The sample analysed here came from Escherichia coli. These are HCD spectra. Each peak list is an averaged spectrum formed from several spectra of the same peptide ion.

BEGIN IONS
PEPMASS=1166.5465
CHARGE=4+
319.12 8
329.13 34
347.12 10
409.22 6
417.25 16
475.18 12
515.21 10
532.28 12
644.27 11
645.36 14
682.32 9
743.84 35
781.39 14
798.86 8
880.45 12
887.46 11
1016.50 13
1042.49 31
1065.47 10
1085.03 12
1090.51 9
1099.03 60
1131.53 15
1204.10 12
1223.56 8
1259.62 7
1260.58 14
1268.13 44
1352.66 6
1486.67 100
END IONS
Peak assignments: y12 1486.67, b21++ 1099.03, b24++ 1268.13, y12++ 743.84, PAC[+57.0215] internal 329.13, b20++ 1042.49, y3 417.25, y9 1131.53, y10 1260.58, b8 781.39, y5 645.36, y8 1016.50, b23++ 1204.10, b9 880.45, C[+57.0215]WQ internal 475.18, y4 532.28, y7 887.46, C[+57.0215]W internal 347.12, PAC[+57.0215]W internal 515.21, b12-H2O 1090.51, b7 682.32, C[+57.0215]W-CO internal 319.12, y13-H2O++ 798.86, b13 1223.56, b4 409.22
Proposed peptide: GITHGSEVVNGGDLAFDREEIPLQPAC[+57.0215]WQPEEDENQLDELR (90%)
Modified residues: carbamidomethylation on C27
Theoretical neutral mass: 4662.1569 Da
From protein: tRNA-cytidine(32) 2-sulfurtransferase (ttcA, P76055)
Position in protein: 264-304
Organism: Escherichia coli
Residues whose order the peaks leave open: G1-H4, G5-E7, N10-D13, L14-E20, P22-L23, P25-Q29, P30-E31, N35-Q36, E39-R41